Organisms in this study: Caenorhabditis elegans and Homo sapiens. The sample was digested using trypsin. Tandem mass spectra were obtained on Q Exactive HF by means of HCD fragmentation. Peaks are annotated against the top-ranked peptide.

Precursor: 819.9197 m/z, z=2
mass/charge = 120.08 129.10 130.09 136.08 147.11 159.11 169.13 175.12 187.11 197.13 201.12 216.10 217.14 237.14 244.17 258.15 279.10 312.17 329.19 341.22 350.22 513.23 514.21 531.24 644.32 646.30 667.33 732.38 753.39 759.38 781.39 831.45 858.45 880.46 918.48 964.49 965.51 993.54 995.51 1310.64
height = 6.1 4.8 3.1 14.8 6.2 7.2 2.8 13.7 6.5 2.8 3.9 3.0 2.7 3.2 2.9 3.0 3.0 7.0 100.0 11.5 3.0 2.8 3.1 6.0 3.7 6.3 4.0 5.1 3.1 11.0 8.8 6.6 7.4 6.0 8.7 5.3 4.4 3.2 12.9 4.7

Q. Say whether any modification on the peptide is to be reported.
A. Nope.

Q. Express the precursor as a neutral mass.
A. Take the m/z, subtract 1.00728, multiply what remains by 2, and you get 1637.825 Da.

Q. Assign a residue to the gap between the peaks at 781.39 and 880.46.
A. Gap 99.07: valine (V), residue mass 99.07.

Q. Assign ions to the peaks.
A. 175.12 [y1] | 329.19 [y3] | 646.30 [y6] | 759.38 [y7] | 858.45 [y8] | 995.51 [y9] | 201.12 [b2] | 531.24 [b5] | 644.32 [b6] | 781.39 [b7] | 880.46 [b8] | 993.54 [b9] | 1310.64 [b12] | 312.17 [y3-NH3] | 513.23 [b5-H2O] | 514.21 [b5-NH3] | 753.39 [a7] | 216.10 [internal-TN] | 237.14 [internal-HV] | 350.22 [internal-IHV]

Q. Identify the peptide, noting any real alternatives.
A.
- LSDTNIHVLMADPGR (prob. 0.99)

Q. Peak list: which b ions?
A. b2, b5, b6, b7, b8, b9 and b12.

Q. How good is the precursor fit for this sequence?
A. The m/z should be 819.9170 in theory, so the error is +3.2 ppm.

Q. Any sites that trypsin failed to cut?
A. Zero missed sites.

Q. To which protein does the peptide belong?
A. Retinol dehydrogenase 13 (dhs-24, Q9U1Y6, Caenorhabditis elegans), residues 235 to 249.